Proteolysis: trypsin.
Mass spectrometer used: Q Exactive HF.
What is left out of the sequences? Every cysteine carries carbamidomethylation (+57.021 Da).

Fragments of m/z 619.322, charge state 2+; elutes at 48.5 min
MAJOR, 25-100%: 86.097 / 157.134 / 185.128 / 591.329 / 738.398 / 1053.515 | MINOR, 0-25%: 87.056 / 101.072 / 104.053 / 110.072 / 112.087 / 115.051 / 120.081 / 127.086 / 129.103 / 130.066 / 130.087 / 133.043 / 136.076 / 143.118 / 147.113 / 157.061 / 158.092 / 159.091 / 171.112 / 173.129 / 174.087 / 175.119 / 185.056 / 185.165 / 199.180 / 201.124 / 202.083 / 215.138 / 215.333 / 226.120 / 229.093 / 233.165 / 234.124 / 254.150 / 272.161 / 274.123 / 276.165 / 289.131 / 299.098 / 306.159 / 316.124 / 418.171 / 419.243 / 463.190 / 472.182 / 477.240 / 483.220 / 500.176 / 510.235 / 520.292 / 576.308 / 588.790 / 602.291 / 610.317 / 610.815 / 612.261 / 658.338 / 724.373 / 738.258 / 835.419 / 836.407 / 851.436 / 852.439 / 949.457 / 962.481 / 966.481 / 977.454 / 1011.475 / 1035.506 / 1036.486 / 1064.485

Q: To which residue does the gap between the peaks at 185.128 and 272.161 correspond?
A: Gap of 87.033 observed, consistent with residue mass 87.032 for serine (S).

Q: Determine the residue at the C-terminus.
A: Arginine [R].

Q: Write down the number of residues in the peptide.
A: 11 residues in total.

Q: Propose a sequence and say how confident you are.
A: AISNNFATLMR 99%

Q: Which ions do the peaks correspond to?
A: [(157.13, "a2"), (1053.52, "y9"), (86.10, "imm. L/I"), (591.33, "y5"), (185.13, "b2"), (738.40, "y6"), (520.29, "y4"), (852.44, "y7"), (175.12, "y1"), (966.48, "y8"), (202.08, "internal-SN"), (1036.49, "y9-NH3"), (120.08, "imm. F"), (306.16, "y2"), (419.24, "y3"), (201.12, "internal-IS"), (173.13, "internal-IS-CO"), (316.12, "internal-SNN"), (483.22, "b5-NH3"), (272.16, "b3"), (835.42, "y7-NH3"), (610.82, "parent-NH3²⁺"), (158.09, "y1-NH3"), (174.09, "internal-SN-CO"), (1035.51, "y9-H2O"), (254.15, "b3-H2O"), (463.19, "internal-SNNF"), (87.06, "imm. N"), (610.32, "parent-H2O²⁺"), (215.14, "internal-TL"), (949.46, "y8-NH3"), (104.05, "imm. M"), (289.13, "y2-NH3"), (229.09, "internal-NN"), (112.09, "imm. R-NH3")]

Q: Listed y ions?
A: y1, y2, y3, y4, y5, y6, y7, y8 and y9.

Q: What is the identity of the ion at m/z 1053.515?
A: m/z: 1053.515 | Ion: y9 | Description: the last 9 residues (SNNFATLMR), charge 1+